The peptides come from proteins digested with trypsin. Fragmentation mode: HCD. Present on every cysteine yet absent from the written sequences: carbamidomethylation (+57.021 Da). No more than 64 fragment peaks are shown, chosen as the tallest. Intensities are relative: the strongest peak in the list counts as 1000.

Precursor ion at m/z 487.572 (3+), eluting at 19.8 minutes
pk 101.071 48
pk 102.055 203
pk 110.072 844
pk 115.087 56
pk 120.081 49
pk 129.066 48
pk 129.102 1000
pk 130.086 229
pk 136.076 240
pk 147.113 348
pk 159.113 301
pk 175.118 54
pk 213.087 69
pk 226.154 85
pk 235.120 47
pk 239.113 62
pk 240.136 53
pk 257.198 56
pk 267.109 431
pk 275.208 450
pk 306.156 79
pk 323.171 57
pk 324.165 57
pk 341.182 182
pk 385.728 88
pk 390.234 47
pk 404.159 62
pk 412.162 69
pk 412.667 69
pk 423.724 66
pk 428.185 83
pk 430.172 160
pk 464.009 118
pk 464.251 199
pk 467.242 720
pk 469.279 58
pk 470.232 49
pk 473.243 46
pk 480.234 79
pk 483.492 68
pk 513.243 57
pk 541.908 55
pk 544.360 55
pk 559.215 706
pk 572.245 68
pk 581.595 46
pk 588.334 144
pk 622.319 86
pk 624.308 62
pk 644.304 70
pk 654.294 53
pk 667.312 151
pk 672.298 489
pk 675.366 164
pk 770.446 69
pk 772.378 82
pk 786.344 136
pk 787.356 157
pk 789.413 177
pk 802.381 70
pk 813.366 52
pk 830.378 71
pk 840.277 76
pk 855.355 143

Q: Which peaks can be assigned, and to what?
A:
- 129.102: y1-18
- 110.072: immonium H
- 559.215: b4
- 672.298: b5
- 275.208: y2
- 267.109: b2
- 147.113: y1
- 136.076: immonium Y
- 130.086: y1-17
- 102.055: immonium E
- 341.182: int(PDK)
- 789.413: y7
- 675.366: y6
- 430.172: b3
- 588.334: y5
- 855.355: b7-18
- 786.344: b6
- 428.185: b7-18^2+
- 772.378: y7-17
- 644.304: a5
- 213.087: int(PD)
- 412.162: b3-18
- 239.113: a2
- 469.279: y4-18
- 257.198: y2-18
- 654.294: b5-18
- 390.234: y3

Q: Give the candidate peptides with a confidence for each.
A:
1. HEYELNSTPDKK - almost certain

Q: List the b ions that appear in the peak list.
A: b2, b3, b4, b5 and b6.

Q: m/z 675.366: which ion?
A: You are looking at y6 at m/z 675.366, which corresponds to the last 6 residues (STPDKK), charge 1+.